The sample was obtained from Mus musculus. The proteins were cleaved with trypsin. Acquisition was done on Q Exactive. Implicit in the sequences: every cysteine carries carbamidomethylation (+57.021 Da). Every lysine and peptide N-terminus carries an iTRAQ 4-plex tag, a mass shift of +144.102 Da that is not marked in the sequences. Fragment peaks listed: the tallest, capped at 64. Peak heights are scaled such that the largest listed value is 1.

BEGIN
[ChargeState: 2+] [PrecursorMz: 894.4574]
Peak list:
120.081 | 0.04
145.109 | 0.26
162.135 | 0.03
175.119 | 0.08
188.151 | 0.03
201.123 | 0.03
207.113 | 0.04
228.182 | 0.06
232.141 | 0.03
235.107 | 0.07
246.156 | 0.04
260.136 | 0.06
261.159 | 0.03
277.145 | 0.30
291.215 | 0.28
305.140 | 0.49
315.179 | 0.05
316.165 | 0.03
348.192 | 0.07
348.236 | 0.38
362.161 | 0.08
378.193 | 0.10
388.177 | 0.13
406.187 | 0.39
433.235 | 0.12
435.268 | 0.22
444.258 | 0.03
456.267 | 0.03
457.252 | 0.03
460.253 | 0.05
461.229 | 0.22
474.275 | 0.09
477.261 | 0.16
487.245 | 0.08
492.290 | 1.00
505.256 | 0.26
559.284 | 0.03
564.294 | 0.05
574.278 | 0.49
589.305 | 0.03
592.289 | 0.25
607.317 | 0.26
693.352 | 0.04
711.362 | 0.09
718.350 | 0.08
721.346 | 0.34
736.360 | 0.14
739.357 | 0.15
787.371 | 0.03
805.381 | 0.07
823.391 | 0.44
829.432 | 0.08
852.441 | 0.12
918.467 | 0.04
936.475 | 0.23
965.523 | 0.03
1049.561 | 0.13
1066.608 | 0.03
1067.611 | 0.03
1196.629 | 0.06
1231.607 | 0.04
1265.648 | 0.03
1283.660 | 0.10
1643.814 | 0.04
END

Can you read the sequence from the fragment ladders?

The precursor's neutral mass is 1786.900 Da, given m/z 894.4574 and charge 2+.

In the y series, reading runs from the C-terminus and begins at water plus a proton (19.018):
y1 291.215: +272.197 = K(+144.10)
y2 348.236: +57.021 = G
y3 435.268: +87.032 = S
y4 492.290: +57.022 = G
y5 607.317: +115.027 = D
y6 736.360: +129.043 = E
y7 823.391: +87.031 = S
y8 936.475: +113.084 = L/I
y9 1049.561: +113.086 = L/I
y10 1196.629: +147.068 = F
y11 1283.660: +87.031 = S
From the end of the y ladder to the whole peptide (MH+): 504.25 = an unassigned stretch

b ions, from the N-terminus, starting at a proton (1.007):
b1 305.140: +304.133 = C(+57.02) with the terminal +144.10
b2 406.187: +101.047 = T
b3 505.256: +99.069 = V
b4 592.289: +87.033 = S
b5 739.357: +147.068 = F
b6 852.441: +113.084 = L/I
b7 965.523: +113.082 = L/I

The match is CTVSFLLSEDGSGK (calculated mass 1786.901 Da). The mass differences alone cannot distinguish L from I.

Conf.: 99%
Ions assigned: y4+ = 492.290, b4-H2O+ = 574.278, b1+ = 305.140, y7+ = 823.391, b2+ = 406.187, y2+ = 348.236, b5-H2O+ = 721.346, a1+ = 277.145, y1+ = 291.215, y5+ = 607.317, whole tag = 145.109, b3+ = 505.256, b4+ = 592.289, y8+ = 936.475, y3+ = 435.268, a3+ = 477.261, b5+ = 739.357, y6+ = 736.360, y9+ = 1049.561, b2-H2O+ = 388.177, b6+ = 852.441, y11+ = 1283.660, a2+ = 378.193, a5+ = 711.362, y4-H2O+ = 474.275, b3-H2O+ = 487.245, y6-H2O+ = 718.350, y7-H2O+ = 805.381, int(SFL) = 348.192, int(SF) = 235.107, y10+ = 1196.629, a4+ = 564.294, int(SF-CO) = 207.113, y8-H2O+ = 918.467, F immonium = 120.081, int(TV) = 201.123, y5-H2O+ = 589.305, int(FL) = 261.159, y11-H2O+ = 1265.648, b7+ = 965.523